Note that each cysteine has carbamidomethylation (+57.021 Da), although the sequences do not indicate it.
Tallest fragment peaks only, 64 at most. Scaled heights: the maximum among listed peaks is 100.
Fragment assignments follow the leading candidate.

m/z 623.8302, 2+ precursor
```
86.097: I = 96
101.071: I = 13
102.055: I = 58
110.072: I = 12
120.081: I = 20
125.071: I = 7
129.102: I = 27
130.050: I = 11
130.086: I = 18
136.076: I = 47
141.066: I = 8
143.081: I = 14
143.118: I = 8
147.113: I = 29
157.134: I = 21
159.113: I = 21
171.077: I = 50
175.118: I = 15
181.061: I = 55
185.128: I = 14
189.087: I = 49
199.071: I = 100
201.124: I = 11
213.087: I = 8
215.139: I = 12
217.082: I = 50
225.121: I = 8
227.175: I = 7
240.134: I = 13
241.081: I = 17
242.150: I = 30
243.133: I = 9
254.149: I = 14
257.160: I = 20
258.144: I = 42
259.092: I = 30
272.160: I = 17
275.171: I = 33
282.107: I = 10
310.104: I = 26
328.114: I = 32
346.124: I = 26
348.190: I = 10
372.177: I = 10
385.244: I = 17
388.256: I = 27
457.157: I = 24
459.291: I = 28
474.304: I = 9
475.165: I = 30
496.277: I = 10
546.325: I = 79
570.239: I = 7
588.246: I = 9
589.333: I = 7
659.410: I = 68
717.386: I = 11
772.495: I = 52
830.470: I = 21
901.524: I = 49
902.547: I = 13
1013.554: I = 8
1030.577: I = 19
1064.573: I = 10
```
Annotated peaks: y1 147.113; y2 275.171; y3 388.256; y4 459.291; y5 546.325; y6 659.410; y7 772.495; y8 901.524; y9 1030.577; b1 130.050; b2 217.082; b3 346.124; b4 475.165; b5 588.246; y1-H2O 129.102; y1-NH3 130.086; y2-H2O 257.160; y2-NH3 258.144; y9-NH3 1013.554; b2-H2O 199.071; b3-H2O 328.114; b4-H2O 457.157; b5-H2O 570.239; a1 102.055; a2 189.087; internal AL-CO 157.134; internal AL 185.128; internal LS 201.124; internal EL-CO 215.139; internal EL-H2O 225.121; internal LL 227.175; internal EE-H2O 241.081; internal LQ 242.150; internal EL 243.133; internal LSA-H2O 254.149; internal EE 259.092; internal LSA 272.160; internal EEL 372.177; internal LLSA 385.244; immonium L/I 86.097; immonium Q 101.071
Proposed sequence: (+42.01)-SSEELLSALQK [70%]
Neutral mass: 1245.646 Da

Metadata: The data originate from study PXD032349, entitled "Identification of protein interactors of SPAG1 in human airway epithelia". Species sampled: Homo sapiens. Proteins were proteolysed with trypsin. MS2 spectra: HCD, acquired on Q Exactive HF.